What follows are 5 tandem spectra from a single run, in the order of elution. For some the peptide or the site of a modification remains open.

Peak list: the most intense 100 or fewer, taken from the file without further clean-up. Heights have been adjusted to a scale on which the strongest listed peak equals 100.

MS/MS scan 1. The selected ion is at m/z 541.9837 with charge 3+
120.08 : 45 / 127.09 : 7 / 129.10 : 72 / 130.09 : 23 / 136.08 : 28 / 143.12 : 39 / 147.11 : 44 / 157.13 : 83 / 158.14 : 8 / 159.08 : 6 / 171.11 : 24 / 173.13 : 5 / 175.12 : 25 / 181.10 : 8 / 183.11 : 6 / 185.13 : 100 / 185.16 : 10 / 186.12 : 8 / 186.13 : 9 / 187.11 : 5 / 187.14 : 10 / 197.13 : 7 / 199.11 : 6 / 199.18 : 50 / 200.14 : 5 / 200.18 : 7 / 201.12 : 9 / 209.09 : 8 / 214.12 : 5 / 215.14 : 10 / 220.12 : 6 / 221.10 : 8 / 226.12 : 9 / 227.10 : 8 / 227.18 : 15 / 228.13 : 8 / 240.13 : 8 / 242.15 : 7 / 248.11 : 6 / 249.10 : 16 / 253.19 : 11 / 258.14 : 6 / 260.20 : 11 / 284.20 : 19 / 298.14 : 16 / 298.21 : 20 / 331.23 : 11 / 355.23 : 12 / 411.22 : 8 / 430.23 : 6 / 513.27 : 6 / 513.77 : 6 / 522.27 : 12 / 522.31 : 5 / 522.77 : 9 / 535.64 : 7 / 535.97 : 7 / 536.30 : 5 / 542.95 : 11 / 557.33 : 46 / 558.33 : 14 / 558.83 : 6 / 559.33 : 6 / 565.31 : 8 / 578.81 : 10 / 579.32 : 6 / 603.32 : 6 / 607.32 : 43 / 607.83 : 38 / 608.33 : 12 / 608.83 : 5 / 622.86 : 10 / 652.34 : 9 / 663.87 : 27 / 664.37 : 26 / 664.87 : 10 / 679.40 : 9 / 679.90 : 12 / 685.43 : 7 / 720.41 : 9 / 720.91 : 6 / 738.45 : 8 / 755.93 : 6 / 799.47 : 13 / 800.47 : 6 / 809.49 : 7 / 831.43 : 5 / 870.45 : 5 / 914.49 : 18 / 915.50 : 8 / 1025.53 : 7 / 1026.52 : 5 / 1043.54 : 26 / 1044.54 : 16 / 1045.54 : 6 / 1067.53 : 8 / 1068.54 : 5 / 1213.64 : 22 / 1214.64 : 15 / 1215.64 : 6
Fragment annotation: 147.11 y1+ +K, 260.20 y2+ +I, 331.23 y3+ +A, 557.33 y5+ +PE, 685.43 y6+ +K, 799.47 y7+ +N, 914.49 y8+ +D, 1043.54 y9+ +E, 522.27 y9++, 578.81 y10++ +I, 1213.64 y11+ +G, 607.32 y11++, 663.87 y12++ +I, 720.41 y13++ +I, 755.93 y14++ +A, 185.13 b2+ +IA, 298.21 b3+ +I, 129.10 y1-H2O+, 130.09 y1-NH3+, 1025.53 y9-H2O+, 513.27 y9-H2O++, 157.13 a2+, 143.12 int(IG-CO), 171.11 int(IG), 199.11 int(PE-CO), 199.18 int(II-CO), 209.09 int(PE-H2O), 227.10 int(PE), 227.18 int(II), 284.20 int(IIG), 298.14 int(PEA), 355.23 int(AIIG), 411.22 int(PEAI), 158.14 a2+ isotope, 186.13 b2+ isotope, 200.18 int(II-CO) isotope, 513.77 y9-H2O++ isotope, 522.77 y9++ isotope, 558.33 y5+ isotope, 559.33 y5+ 2nd isotope, 579.32 y10++ isotope, 607.83 y11++ isotope, 608.33 y11++ 2nd isotope, 608.83 y11++ 3rd isotope, 664.37 y12++ isotope, 664.87 y12++ 2nd isotope, 720.91 y13++ isotope, 800.47 y7+ isotope, 915.50 y8+ isotope, 1044.54 y9+ isotope, 1045.54 y9+ 2nd isotope, 1214.64 y11+ isotope, 1215.64 y11+ 2nd isotope
Plausible peptides:
- IAIIGIEDNKPEAIK | confident
Theoretical neutral mass: 1622.9243 Da
Bond coverage: 13 of 14

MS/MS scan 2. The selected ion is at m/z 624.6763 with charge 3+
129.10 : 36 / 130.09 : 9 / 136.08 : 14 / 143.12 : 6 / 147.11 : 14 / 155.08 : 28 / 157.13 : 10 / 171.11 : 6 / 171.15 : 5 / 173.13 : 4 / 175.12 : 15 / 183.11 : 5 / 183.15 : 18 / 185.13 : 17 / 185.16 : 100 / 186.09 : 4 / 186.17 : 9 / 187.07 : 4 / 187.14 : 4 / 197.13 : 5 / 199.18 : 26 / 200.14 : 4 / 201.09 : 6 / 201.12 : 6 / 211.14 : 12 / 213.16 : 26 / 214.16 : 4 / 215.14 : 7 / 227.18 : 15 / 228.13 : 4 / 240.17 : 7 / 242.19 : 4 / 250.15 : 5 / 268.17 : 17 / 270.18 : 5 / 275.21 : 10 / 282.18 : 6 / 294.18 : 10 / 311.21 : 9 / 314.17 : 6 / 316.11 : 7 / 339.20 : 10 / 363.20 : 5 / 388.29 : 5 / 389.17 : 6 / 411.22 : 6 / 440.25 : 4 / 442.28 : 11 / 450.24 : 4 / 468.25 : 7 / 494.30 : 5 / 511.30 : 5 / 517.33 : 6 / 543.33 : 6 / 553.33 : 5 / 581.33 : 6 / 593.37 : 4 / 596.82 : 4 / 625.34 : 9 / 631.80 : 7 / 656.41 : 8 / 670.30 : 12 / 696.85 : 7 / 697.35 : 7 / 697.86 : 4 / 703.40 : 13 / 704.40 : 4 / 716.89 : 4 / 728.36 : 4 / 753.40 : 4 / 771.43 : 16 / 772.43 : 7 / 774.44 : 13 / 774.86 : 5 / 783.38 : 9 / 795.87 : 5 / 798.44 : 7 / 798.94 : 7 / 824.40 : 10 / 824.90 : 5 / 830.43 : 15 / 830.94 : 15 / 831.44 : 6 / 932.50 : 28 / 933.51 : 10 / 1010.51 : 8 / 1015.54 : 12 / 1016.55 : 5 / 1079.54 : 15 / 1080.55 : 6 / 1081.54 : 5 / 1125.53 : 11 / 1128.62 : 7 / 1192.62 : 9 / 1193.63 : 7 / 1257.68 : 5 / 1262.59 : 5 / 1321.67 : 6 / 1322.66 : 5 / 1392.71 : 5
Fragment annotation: 147.11 y1+ +K, 275.21 y2+ +K, 388.29 y3+ +L, 517.33 y4+ +E, 703.40 y6+ +GE, 774.44 y7+ +A, 932.50 y9+ +GT, 1079.54 y10+ +M[+15.9949], 1192.62 y11+ +I, 596.82 y11++, 1321.67 y12+ +E, 1392.71 y13+ +A, 696.85 y13++, 753.40 y14++ +L, 830.43 y16++ +GP, 213.16 b2+ +LV, 270.18 b3+ +G, 129.10 y1-H2O+, 130.09 y1-NH3+, 1015.54 y10-CH4SO+, 1128.62 y11-CH4SO+, 1257.68 y12-CH4SO+, 798.44 y16-CH4SO++, 185.16 a2+, 242.19 a3+, 268.17 int(GPL), 282.18 int(PLA), 314.17 int(LAE), 316.11 int(GEE), 339.20 int(GPLA), 411.22 int(PLAE), 186.17 a2+ isotope, 214.16 b2+ isotope, 697.35 y13++ isotope, 697.86 y13++ 2nd isotope, 704.40 y6+ isotope, 798.94 y16-CH4SO++ isotope, 830.94 y16++ isotope, 831.44 y16++ 2nd isotope, 933.51 y9+ isotope, 1016.55 y10-CH4SO+ isotope, 1080.55 y10+ isotope, 1081.54 y10+ 2nd isotope, 1193.63 y11+ isotope, 1322.66 y12+ isotope
Plausible peptides:
- LVGPLAEIM[+15.9949]GTAGEELKK | confident
Theoretical neutral mass: 1871.0074 Da
Bond coverage: 14 of 17
Further peaks fit a co-eluting peptide: LLVANTHDNILC[+57.0215]FSTR, charge 3, m/z 625.33; its peaks: 175.12 y1+, 227.18 b2+, 363.20 y3+, 670.30 y5+, 783.38 y6+, 1010.51 y8+, 1125.53 y9+, 1262.59 y10+

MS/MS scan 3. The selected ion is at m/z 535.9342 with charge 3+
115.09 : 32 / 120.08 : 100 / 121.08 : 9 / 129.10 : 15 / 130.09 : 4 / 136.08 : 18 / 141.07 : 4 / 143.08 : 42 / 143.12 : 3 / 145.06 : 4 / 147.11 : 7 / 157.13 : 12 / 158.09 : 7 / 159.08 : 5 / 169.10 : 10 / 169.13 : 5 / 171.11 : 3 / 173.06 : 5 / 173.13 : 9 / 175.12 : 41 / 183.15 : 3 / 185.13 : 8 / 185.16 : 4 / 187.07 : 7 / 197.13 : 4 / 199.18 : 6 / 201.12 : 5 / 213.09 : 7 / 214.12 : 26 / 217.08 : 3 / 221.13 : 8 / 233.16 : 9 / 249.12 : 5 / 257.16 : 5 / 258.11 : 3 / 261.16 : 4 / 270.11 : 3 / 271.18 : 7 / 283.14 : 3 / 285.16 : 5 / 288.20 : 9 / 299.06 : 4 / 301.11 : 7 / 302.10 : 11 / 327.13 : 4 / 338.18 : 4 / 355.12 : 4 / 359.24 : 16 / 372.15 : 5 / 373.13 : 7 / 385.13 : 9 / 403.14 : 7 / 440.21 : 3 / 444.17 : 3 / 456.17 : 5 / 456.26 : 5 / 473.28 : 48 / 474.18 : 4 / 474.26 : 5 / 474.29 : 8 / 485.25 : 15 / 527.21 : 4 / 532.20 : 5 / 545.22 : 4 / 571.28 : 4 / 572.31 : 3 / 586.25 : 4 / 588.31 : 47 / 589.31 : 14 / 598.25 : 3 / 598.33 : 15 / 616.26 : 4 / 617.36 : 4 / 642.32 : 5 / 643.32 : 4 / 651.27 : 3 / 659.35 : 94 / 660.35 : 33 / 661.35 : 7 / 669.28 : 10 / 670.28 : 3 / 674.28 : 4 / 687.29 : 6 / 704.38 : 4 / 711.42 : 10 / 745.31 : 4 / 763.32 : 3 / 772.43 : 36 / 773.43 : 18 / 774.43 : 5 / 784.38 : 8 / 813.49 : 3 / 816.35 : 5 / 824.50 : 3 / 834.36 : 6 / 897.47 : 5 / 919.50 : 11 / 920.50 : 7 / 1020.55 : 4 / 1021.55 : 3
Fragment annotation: 175.12 y1+ +R, 288.20 y2+ +L, 359.24 y3+ +A, 473.28 y4+ +N, 588.31 y5+ +D, 659.35 y6+ +A, 772.43 y7+ +L, 919.50 y8+ +F, 1020.55 y9+ +T, 143.08 b2+ +AA, 214.12 b3+ +A, 285.16 b4+ +A, 586.25 b7+ +DGE, 687.29 b8+ +T, 834.36 b9+ +F, 158.09 y1-NH3+, 271.18 y2-NH3+, 456.26 y4-NH3+, 571.28 y5-NH3+, 642.32 y6-NH3+, 669.28 b8-H2O+, 816.35 b9-H2O+, 115.09 a2+, 257.16 a4+, 145.06 int(DG-CO), 157.13 int(LA-CO), 159.08 int(AD-CO), 173.06 int(DG), 185.13 int(LA), 187.07 int(AD), 221.13 int(TF-CO), 233.16 int(FL-CO), 249.12 int(TF), 258.11 int(AAD), 261.16 int(FL), 301.11 int(ADN), 302.10 int(DGE), 372.15 int(ADNA), 373.13 int(ADGE), 403.14 int(DGET), 120.08 imm(F), 121.08 imm(F) isotope, 474.29 y4+ isotope, 589.31 y5+ isotope, 643.32 y6-NH3+ isotope, 660.35 y6+ isotope, 661.35 y6+ 2nd isotope, 670.28 b8-H2O+ isotope, 773.43 y7+ isotope, 774.43 y7+ 2nd isotope, 920.50 y8+ isotope, 1021.55 y9+ isotope
Plausible peptides:
- AAAADGETFLADNALR | confident
Theoretical neutral mass: 1604.7794 Da
Bond coverage: 12 of 15

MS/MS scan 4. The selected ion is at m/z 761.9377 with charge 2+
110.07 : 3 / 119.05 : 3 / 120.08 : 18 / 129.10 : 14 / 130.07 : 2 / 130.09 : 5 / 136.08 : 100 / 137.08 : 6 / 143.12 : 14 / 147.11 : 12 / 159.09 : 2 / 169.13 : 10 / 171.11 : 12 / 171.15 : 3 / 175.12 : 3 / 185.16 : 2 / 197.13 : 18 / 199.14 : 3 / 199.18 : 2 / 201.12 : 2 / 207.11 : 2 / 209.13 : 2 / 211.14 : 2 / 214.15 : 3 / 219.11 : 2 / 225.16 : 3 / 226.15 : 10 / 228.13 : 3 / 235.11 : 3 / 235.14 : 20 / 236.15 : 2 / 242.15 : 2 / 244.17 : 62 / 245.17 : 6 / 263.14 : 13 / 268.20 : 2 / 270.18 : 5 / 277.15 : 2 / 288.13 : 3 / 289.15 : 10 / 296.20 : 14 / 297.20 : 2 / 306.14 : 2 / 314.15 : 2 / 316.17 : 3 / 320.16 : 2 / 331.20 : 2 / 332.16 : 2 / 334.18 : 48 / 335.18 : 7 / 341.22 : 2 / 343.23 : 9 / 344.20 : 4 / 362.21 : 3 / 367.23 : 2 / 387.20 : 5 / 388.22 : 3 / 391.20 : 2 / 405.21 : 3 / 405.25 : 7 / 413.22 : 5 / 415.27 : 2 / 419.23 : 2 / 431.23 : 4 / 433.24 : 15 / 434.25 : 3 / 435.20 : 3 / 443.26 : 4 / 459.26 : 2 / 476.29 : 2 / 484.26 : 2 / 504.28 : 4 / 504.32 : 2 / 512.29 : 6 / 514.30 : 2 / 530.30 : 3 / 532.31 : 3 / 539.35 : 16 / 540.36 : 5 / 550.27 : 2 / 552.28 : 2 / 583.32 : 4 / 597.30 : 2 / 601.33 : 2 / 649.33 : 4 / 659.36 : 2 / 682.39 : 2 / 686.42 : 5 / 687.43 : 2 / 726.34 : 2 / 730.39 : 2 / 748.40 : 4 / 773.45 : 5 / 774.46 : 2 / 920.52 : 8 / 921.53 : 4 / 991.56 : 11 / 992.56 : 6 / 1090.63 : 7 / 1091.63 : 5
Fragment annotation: 147.11 y1+ +K, 244.17 y2+ +P, 343.23 y3+ +V, 539.35 y5+ +PV, 686.42 y6+ +F, 773.45 y7+ +S, 920.52 y8+ +F, 991.56 y9+ +A, 1090.63 y10+ +V, 171.11 b2+ +GI, 334.18 b3+ +Y, 433.24 b4+ +V, 532.31 b5+ +V, 129.10 y1-H2O+, 130.09 y1-NH3+, 226.15 y2-H2O+, 316.17 b3-H2O+, 514.30 b5-H2O+, 143.12 a2+, 405.25 a4+, 504.32 a5+, 169.13 int(PV-CO), 171.15 int(VV-CO), 197.13 int(PV), 199.14 int(VV), 207.11 int(FS-CO), 219.11 int(AF), 235.11 int(FS), 235.14 int(YV-CO), 263.14 int(YV), 270.18 int(VVA), 277.15 int(IY), 288.13 int(AFS-H2O), 296.20 int(PVV), 306.14 int(AFS), 314.15 int(SFP-H2O), 332.16 int(SFP), 344.20 int(FPV), 362.21 int(YVV), 405.21 int(VAFS), 431.23 int(SFPV), 443.26 int(FPVV), 120.08 imm(F), 136.08 imm(Y), 137.08 imm(Y) isotope, 236.15 int(YV-CO) isotope, 245.17 y2+ isotope, 297.20 int(PVV) isotope, 335.18 b3+ isotope, 434.25 b4+ isotope, 540.36 y5+ isotope, 687.43 y6+ isotope, 774.46 y7+ isotope, 921.53 y8+ isotope, 992.56 y9+ isotope, 1091.63 y10+ isotope
Plausible peptides:
- GIYVVAFSFPVVPK | confident
Theoretical neutral mass: 1521.8595 Da
Bond coverage: 11 of 13

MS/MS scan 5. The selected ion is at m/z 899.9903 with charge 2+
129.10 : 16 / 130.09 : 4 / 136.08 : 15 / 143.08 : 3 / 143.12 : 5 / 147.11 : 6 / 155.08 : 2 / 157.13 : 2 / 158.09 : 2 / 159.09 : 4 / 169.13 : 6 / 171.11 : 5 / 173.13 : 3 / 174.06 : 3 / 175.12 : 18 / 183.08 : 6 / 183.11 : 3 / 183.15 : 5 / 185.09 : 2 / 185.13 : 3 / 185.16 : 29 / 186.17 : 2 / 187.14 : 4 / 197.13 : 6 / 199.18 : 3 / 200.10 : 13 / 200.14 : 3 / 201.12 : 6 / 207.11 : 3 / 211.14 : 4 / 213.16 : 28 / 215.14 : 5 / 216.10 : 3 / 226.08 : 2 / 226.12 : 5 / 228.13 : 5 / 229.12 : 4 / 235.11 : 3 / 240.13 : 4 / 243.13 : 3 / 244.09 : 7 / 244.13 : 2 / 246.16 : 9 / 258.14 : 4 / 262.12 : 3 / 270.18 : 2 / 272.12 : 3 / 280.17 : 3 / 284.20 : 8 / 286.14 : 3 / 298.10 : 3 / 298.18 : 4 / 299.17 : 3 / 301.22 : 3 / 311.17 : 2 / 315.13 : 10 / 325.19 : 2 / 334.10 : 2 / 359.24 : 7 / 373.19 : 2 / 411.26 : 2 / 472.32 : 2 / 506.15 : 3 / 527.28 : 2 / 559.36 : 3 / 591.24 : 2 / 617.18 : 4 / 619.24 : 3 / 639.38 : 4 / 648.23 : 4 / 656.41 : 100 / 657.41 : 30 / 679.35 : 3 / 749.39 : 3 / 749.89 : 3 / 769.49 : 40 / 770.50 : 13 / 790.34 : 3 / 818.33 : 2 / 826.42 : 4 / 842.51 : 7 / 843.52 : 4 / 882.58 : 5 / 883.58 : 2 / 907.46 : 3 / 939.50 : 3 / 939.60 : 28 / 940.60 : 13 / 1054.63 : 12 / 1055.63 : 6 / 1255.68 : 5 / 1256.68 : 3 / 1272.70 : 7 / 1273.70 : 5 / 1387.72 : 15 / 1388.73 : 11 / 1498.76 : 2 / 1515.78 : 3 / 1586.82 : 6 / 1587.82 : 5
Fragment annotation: 175.12 y1+ +R, 656.41 y6+, 769.49 y7+ +I, 1272.70 y12+, 228.13 b2+ +LN, 299.17 b3+ +A, 527.28 b5+ +VE, 158.09 y1-NH3+, 639.38 y6-NH3+, 1255.68 y12-NH3+, 200.14 a2+, 270.18 int(GVI), 280.17 int(PIS-H2O), 284.20 int(VIA), 298.18 int(PIS), 411.26 int(PISL), 657.41 y6+ isotope, 770.50 y7+ isotope, 1256.68 y12-NH3+ isotope, 1273.70 y12+ isotope
Plausible peptides:
- LNAVEAEM[+15.9949]GVIAPISLR | possible
- LNAVAEEM[+15.9949]GVIAPISLR | unlikely

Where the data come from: Biological source: Aliivibrio salmonicida LFI1238. The sample: strain: LFI1238; medium: minimal medium with 1% beta-chitin as sole carbon source; time: mid-exponential phase. The protein sample was treated with trypsin for digestion. Peptides were fragmented with HCD and the spectra were recorded on Q Exactive.